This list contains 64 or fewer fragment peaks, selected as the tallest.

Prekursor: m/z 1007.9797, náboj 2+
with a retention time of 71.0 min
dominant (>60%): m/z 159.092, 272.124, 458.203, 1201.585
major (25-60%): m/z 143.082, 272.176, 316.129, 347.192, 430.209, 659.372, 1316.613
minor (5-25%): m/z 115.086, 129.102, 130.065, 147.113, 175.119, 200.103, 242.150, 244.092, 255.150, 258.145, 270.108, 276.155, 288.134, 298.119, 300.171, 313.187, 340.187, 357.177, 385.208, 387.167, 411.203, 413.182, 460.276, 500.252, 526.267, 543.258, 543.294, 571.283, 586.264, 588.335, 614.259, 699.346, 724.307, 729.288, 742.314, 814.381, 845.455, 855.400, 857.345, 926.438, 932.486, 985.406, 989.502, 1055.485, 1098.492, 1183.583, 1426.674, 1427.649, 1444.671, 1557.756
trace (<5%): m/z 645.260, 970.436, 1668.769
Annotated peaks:
a2 115.09
y1-H2O 129.10
b2 143.08
y1 147.11
Imm-W 159.09
int. AQ 200.10
int. IQ 242.15
int. QD 244.09
y2-H2O 258.15
int. PDG 270.11
b3 272.12
int. WI-CO 272.18
y2 276.16
int. EW-CO 288.13
int. EW-H2O 298.12
int. WI 300.17
int. AQI 313.19
int. EW 316.13
y3 347.19
int. IQD 357.18
int. AEW 387.17
a4 430.21
b4 458.20
y4 460.28
int. AEWI 500.25
int. WIQD 543.26
a5 543.29
b5 571.28
y5 588.34
int. PDGSWA 614.26
y6 659.37
b6 699.35
b7 814.38
y7 845.46
y8 932.49
y9 989.50
y11-H2O 1183.58
y11 1201.59
y12 1316.61
y13 1444.67
y14 1557.76
b15 1668.77
Rank 1: AAEWIQDPDGSWAQIAEK (prob. 0.99)
Modified residues: none | Molecular formula: C90H131N23O30 | Calculated monoisotopic mass: 2013.9432 Da | Intensity explained: 83% | Backbone bonds with an ion: 15 of 17 | Source protein: Immunoglobulin superfamily member 8 (IGSF8, Q969P0) | Organism: Homo sapiens | Residues the ladder does not order: P8-D9

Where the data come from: Taxonomy: Homo sapiens. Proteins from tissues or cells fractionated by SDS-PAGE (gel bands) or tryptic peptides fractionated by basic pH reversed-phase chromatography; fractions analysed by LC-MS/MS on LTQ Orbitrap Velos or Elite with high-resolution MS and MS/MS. Sample conditions: clinical group: histologically normal; time: adult; material: frontal cortex; extract: basic reversed-phase peptide fractionation; method: basic reversed-phase fractionation, LTQ Orbitrap Elite; fraction: 07. The fragments were produced by HCD.